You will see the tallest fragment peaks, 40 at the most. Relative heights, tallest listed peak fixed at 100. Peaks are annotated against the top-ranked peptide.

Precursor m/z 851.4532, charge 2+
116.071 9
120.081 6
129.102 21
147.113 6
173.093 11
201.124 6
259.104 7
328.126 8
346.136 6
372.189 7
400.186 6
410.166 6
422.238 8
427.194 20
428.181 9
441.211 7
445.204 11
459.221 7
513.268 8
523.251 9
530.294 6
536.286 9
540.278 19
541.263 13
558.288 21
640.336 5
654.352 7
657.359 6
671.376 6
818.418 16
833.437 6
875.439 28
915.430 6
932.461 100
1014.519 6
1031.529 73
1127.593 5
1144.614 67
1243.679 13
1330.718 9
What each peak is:
147.11: y(1)
422.24: y(4)
536.29: y(5)
818.42: y(8)
875.44: y(9)
932.46: y(10)
1031.53: y(11)
1144.61: y(12)
1243.68: y(13)
1330.72: y(14)
201.12: b(2)
372.19: b(4)
459.22: b(5)
558.29: b(6)
671.38: b(7)
129.10: y(1)-H2O
915.43: y(10)-NH3
1127.59: y(12)-NH3
441.21: b(5)-H2O
540.28: b(6)-H2O
541.26: b(6)-NH3
654.35: b(7)-NH3
530.29: a(6)
259.10: int. SGN
346.14: int. SGNS
120.08: Imm-F
Potential peptides:
1. ISGNSVIVGGPNANGFAK, probability 99%
Modified residues: none
Elemental formula: C74H120N22O24
Monoisotopic mass: 1700.8846 Da
Precursor mass error: +4.3 ppm
Intensity explained: 80%
Bonds covered: 11 of 17
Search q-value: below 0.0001
Taxon: Methanococcus maripaludis

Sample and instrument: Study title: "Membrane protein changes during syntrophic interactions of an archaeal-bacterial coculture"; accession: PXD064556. The study's record names Nitratidesulfovibrio vulgaris str. Hildenborough and Methanococcus maripaludis S2. Experimental condition: treatment: monoculture; material: whole cells; medium: CCMA medium, anaerobic, 37 °C; time: stationary phase. The proteins had been digested by trypsin. For these measurements the instrument was Orbitrap Exploris 480 and fragmentation was done by HCD.